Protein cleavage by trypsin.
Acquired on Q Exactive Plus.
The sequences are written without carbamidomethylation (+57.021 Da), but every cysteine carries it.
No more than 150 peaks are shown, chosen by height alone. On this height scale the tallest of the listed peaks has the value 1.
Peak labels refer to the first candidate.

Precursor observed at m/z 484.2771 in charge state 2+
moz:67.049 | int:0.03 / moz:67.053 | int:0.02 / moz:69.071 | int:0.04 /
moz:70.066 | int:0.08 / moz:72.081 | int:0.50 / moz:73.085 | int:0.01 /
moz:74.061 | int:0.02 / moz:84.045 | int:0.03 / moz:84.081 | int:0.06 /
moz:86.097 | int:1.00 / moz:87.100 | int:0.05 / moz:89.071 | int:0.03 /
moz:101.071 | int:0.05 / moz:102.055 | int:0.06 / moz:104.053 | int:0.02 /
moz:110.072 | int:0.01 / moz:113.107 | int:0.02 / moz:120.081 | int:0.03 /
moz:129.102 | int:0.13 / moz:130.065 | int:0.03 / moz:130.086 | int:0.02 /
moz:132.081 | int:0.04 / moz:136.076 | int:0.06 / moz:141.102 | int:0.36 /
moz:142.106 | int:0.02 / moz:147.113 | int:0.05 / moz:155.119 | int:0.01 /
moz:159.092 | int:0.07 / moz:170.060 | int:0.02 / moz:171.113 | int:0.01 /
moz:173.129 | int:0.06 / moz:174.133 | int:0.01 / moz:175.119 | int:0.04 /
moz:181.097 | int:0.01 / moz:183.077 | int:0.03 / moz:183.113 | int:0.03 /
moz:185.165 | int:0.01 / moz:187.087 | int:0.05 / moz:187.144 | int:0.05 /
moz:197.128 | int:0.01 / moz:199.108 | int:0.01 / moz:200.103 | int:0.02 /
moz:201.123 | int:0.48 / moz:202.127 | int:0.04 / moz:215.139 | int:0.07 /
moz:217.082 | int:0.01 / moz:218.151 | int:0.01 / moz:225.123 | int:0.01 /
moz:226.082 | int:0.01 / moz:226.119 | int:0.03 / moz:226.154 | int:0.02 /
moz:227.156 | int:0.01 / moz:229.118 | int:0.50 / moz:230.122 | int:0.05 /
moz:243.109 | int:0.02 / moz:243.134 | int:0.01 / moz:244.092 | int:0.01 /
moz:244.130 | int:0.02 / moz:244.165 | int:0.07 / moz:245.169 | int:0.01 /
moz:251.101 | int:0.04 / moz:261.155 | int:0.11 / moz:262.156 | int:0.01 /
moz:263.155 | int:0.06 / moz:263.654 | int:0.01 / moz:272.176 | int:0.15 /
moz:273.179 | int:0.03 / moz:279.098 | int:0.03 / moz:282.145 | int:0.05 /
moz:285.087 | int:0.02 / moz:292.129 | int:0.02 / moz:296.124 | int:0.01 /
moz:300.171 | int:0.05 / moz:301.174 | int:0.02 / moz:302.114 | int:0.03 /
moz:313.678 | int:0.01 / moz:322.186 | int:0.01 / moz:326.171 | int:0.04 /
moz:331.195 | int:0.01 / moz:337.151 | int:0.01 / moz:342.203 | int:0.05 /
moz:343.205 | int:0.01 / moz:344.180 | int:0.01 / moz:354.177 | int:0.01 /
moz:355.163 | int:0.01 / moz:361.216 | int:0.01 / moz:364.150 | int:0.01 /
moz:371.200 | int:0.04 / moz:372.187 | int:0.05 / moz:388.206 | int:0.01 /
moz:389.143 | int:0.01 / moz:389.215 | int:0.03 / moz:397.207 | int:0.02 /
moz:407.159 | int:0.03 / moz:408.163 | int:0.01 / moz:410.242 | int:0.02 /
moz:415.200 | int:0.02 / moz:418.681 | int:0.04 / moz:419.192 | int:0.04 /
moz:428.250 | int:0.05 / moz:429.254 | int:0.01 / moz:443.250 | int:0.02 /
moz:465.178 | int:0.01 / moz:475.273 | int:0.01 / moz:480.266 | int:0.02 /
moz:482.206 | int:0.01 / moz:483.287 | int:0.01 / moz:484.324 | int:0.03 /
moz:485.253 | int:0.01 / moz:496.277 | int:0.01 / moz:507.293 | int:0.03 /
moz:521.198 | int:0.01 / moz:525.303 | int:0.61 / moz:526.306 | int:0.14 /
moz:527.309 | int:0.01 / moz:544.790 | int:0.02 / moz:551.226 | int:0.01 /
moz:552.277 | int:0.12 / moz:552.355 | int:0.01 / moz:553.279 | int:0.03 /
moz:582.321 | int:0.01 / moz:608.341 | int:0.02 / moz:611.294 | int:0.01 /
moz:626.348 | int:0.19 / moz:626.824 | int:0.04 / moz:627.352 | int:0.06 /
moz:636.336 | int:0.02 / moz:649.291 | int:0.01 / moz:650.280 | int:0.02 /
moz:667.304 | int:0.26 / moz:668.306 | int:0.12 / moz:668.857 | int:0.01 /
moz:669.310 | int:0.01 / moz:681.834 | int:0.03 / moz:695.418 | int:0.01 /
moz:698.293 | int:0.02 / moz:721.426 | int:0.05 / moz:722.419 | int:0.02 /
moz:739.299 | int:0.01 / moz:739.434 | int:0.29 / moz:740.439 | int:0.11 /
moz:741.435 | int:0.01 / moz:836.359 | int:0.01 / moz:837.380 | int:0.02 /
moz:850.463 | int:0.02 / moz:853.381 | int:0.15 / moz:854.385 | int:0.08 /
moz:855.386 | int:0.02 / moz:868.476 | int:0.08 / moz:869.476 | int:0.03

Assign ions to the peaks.
70.066 imm. P, 72.081 imm. V, 73.085 imm. V isotope, 74.061 imm. T, 84.045 imm. E-H2O, 84.081 imm. K-NH3, 86.097 imm. L/I, 87.100 imm. L/I isotope, 102.055 imm. E, 129.102 y1-H2O, 130.086 y1-NH3, 147.113 y1, 171.113 internal TP-CO, 181.097 internal TP-H2O, 187.144 internal LT-CO, 197.128 internal LT-H2O, 199.108 internal TP, 201.123 a2, 202.127 a2 isotope, 215.139 internal LT, 225.123 internal EL-H2O, 226.154 y2-H2O, 229.118 b2, 230.122 b2 isotope, 243.134 internal EL, 244.165 y2, 245.169 y2 isotope, 263.155 y5^2, 263.654 y5^2 isotope, 282.145 internal PPS, 313.678 y6^2, 326.171 internal ELT-H2O, 331.195 y3, 342.203 b3, 343.205 b3 isotope, 344.180 internal ELT, 361.216 y7-H2O^2, 410.242 y4-H2O, 428.250 y4, 429.254 y4 isotope, 443.250 b4, 475.273 precursor-H2O^2, 507.293 y5-H2O, 525.303 y5, 526.306 y5 isotope, 527.309 y5 2nd isotope, 608.341 y6-H2O, 626.348 y6, 627.352 y6 isotope, 721.426 y7-H2O, 739.434 y7, 740.439 y7 isotope, 850.463 y8-H2O, 868.476 y8, 869.476 y8 isotope

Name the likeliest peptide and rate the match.
VELTPPSPK, confident

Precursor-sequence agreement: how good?
We calculate m/z 484.2766, so the error is +1.1 ppm.

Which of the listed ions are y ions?
y1, y2, y3, y4, y5, y6, y7 and y8.

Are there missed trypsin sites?
The peptide contains none.